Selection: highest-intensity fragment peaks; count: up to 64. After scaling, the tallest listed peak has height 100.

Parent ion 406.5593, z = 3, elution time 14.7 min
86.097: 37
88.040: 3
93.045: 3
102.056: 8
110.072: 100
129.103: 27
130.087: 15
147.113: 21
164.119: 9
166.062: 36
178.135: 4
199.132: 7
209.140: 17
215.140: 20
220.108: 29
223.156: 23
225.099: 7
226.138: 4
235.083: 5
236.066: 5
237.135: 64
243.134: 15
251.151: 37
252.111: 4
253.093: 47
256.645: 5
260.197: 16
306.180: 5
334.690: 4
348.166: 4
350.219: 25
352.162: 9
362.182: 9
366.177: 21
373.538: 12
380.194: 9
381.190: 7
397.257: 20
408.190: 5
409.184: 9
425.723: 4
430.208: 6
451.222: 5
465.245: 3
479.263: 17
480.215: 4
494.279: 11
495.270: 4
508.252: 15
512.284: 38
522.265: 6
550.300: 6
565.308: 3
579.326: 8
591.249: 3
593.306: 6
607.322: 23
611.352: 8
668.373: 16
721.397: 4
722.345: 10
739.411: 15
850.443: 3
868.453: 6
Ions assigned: 147.113 = y1, 260.197 = y2, 397.257 = y3, 199.132 = y3 2+, 512.284 = y4, 256.645 = y4 2+, 611.352 = y5, 306.180 = y5 2+, 668.373 = y6, 334.690 = y6 2+, 739.411 = y7, 868.453 = y8, 373.538 = y10 3+, 237.135 = b2, 350.219 = b3, 479.263 = b4, 550.300 = b5, 607.322 = b6, 129.103 = y1-H2O, 130.087 = y1-NH3, 850.443 = y8-H2O, 425.723 = y8-H2O 2+, 209.140 = a2, 579.326 = a6, 215.140 = int LE-CO, 223.156 = int HL-CO, 225.099 = int N[+0.9840]H-CO, 243.134 = int LE, 251.151 = int HL, 253.093 = int N[+0.9840]H, 352.162 = int VN[+0.9840]H, 362.182 = int HLE-H2O, 366.177 = int N[+0.9840]HI, 380.194 = int HLE, 409.184 = int GVN[+0.9840]H, 465.245 = int VN[+0.9840]HI, 86.097 = imm(L/I), 102.056 = imm(E), 110.072 = imm(H)
Possible identities: {"VHLEAGVN[+0.9840]HIK": "99%"}
PTMs: deamidation on N8 | Error: -0.3 ppm | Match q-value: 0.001 | Species: Drosophila melanogaster | Measured neutral mass: 1216.656 Da

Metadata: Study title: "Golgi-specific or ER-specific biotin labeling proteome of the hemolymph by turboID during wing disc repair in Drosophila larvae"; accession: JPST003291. organism=Drosophila melanogaster. Sample details: material: larval hemolymph; genotype: fat body Mgat2-V5-TurboID (Golgi-targeted); treatment: wing disc ablation. The peptides come from proteins digested with trypsin. Run on Q Exactive, fragmented with HCD.